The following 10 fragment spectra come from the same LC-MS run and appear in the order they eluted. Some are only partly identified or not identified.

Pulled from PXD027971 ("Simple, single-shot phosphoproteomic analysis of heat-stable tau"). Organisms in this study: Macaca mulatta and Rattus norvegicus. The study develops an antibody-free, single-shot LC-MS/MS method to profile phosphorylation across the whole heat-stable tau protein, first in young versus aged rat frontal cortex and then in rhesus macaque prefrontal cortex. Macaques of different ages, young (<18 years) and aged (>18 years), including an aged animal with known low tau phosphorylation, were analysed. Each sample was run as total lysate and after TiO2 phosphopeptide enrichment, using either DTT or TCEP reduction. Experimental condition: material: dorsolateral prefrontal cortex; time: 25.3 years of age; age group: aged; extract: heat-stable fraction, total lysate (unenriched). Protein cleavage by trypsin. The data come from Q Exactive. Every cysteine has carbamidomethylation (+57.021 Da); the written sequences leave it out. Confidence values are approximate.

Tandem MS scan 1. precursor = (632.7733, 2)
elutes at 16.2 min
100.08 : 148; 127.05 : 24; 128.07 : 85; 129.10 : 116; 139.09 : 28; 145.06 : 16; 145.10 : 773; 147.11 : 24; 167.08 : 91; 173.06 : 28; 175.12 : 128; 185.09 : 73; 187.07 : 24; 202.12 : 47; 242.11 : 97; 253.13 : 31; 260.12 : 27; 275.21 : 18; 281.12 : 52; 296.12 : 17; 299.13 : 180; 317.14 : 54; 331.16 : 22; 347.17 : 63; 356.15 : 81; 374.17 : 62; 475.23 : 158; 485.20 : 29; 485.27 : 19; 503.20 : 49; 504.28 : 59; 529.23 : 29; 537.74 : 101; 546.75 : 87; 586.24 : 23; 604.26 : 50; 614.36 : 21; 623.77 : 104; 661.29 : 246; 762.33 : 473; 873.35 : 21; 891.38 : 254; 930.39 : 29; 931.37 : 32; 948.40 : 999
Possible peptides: unassigned

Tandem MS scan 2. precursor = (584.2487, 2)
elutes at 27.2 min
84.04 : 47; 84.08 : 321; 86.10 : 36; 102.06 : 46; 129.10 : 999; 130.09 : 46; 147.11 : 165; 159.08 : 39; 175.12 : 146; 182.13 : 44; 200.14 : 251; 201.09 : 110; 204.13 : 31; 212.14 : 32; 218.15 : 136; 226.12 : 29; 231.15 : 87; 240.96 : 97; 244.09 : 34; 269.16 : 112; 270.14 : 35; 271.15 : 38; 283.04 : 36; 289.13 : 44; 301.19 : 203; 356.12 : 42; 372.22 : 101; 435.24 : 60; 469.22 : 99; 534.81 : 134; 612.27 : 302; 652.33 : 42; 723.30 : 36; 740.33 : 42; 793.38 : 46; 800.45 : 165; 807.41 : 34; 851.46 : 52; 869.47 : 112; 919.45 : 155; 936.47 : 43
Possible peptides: no confident match

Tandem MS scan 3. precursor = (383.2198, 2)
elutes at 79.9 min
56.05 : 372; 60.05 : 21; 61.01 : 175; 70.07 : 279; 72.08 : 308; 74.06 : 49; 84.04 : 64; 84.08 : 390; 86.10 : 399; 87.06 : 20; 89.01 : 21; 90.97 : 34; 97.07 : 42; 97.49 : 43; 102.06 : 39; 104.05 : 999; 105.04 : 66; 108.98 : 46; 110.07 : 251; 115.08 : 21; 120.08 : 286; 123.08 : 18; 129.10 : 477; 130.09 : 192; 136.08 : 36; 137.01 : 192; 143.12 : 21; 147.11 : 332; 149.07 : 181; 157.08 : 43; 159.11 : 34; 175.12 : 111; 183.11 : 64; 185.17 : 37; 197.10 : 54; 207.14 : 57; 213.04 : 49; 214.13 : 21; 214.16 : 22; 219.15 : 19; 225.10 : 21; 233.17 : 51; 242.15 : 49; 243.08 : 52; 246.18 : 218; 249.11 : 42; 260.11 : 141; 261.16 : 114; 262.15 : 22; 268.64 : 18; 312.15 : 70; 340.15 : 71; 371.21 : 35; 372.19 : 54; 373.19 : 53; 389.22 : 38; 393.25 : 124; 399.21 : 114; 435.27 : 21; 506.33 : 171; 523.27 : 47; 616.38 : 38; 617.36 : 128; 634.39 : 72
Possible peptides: unidentified

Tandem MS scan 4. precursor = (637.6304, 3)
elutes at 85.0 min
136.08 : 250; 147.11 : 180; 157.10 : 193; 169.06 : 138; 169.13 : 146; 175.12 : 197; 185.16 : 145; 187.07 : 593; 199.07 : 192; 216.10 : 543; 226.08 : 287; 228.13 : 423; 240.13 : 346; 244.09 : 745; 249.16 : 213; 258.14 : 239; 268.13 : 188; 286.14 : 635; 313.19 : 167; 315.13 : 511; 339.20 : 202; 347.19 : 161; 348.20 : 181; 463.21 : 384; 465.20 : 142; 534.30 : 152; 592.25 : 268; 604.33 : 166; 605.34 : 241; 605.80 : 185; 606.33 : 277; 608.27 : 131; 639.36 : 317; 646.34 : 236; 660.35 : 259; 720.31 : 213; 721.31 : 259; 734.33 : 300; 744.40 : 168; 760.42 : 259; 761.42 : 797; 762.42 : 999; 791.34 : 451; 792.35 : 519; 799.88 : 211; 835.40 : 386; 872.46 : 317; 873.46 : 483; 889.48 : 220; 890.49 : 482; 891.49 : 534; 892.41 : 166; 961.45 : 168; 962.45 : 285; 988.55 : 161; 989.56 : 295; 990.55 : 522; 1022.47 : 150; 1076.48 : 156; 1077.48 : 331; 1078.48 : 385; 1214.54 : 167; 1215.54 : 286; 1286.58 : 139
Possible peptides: unknown

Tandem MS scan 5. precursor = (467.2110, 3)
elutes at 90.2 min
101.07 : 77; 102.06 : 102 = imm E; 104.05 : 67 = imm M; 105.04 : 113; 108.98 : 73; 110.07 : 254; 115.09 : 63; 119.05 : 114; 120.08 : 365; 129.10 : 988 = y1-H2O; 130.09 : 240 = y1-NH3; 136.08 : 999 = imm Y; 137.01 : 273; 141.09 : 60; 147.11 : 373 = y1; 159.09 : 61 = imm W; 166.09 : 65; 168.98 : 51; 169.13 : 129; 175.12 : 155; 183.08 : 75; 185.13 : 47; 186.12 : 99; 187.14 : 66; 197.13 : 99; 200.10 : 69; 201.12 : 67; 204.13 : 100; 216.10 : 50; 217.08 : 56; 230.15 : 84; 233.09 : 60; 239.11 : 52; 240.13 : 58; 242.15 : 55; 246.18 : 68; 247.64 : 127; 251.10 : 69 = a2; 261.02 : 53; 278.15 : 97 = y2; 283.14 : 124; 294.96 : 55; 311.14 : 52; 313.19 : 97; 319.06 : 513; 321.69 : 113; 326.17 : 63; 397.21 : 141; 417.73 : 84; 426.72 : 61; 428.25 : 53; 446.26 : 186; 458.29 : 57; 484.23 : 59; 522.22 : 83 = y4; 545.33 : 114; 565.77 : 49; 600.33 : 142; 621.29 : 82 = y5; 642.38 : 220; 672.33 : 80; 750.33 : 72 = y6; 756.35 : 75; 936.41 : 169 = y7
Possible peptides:
- YDGKWEVDEMK | fairly high, 95%
Precursor error: -1.0 ppm
Explained intensity: 39%
Bonds covered: 6 of 10
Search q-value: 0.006

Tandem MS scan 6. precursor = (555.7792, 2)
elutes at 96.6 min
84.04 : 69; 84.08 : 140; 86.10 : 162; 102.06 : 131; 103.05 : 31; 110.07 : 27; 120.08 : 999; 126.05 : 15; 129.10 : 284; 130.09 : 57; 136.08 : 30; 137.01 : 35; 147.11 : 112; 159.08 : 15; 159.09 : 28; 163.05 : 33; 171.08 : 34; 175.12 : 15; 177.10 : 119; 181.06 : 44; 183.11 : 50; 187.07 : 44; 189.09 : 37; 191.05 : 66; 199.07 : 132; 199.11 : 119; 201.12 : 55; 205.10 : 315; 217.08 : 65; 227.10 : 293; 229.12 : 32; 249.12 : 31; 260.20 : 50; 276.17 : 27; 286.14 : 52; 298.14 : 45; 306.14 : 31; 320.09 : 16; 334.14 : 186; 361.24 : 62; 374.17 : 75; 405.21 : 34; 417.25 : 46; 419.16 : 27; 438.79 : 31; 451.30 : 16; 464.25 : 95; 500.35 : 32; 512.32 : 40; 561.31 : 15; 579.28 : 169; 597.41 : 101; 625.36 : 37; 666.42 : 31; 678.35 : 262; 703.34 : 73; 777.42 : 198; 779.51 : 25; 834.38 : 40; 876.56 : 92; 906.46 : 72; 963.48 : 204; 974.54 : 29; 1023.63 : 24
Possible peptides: unknown

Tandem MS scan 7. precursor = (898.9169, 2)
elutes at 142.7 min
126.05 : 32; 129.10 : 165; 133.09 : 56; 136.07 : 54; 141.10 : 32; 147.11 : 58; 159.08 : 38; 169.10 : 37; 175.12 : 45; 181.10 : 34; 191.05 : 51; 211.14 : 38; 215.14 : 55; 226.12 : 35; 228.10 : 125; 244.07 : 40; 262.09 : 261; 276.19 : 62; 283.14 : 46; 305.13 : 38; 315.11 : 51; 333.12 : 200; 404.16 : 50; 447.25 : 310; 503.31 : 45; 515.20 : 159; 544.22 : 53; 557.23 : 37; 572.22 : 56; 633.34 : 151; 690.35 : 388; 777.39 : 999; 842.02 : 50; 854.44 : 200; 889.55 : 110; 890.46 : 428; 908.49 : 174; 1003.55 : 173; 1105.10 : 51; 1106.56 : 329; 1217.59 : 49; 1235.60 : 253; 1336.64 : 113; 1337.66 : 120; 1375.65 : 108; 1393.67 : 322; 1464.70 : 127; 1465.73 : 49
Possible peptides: unassigned

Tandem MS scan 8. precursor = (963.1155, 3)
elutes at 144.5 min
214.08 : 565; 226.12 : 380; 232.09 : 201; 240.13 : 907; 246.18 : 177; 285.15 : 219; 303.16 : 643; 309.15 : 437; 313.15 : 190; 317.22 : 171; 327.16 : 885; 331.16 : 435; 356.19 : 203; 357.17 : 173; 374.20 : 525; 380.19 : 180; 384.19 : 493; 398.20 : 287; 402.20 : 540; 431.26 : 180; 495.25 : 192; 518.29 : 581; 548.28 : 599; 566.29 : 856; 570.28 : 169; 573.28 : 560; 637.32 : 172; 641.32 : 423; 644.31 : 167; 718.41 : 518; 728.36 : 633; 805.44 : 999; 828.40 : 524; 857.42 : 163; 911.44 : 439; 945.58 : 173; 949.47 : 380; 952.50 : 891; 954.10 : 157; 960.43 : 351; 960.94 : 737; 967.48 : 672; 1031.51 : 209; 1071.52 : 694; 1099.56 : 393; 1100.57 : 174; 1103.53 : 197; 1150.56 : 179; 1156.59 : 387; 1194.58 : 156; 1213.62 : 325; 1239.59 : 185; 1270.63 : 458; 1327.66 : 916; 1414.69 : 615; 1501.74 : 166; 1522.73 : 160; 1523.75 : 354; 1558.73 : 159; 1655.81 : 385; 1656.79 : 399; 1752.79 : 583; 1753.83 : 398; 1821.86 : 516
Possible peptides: no reliable match

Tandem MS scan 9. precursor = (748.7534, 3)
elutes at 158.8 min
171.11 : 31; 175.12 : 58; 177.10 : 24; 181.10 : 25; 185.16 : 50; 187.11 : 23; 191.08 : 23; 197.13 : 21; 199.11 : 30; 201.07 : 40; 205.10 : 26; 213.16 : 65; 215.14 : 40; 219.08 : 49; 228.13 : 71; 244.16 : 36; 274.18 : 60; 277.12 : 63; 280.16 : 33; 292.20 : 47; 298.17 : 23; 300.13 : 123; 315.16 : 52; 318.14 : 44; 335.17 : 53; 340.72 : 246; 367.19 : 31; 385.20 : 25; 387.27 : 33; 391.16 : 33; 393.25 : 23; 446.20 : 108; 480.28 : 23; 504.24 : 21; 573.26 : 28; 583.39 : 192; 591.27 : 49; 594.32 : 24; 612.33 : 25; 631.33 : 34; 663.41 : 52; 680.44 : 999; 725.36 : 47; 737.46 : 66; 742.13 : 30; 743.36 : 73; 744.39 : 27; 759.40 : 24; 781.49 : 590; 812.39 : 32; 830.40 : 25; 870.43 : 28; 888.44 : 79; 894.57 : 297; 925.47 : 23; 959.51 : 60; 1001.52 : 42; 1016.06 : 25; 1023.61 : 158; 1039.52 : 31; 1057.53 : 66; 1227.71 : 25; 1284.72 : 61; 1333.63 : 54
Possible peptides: not identified

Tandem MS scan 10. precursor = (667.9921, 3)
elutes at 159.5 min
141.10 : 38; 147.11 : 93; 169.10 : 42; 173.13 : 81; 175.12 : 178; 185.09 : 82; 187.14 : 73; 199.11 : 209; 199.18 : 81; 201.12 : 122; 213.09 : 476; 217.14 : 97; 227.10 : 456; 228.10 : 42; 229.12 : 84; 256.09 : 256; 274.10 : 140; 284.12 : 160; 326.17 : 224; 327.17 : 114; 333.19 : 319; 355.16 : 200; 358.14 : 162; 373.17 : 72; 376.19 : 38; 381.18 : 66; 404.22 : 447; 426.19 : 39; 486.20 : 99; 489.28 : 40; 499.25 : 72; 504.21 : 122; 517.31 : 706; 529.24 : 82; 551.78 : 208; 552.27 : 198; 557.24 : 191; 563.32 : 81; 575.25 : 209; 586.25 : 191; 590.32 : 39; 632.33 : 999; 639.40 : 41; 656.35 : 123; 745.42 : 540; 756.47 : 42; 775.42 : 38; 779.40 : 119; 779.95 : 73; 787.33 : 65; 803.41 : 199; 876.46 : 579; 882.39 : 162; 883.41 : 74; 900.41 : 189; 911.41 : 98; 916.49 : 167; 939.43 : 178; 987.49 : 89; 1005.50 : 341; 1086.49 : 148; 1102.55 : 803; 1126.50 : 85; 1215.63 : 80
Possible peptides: unidentified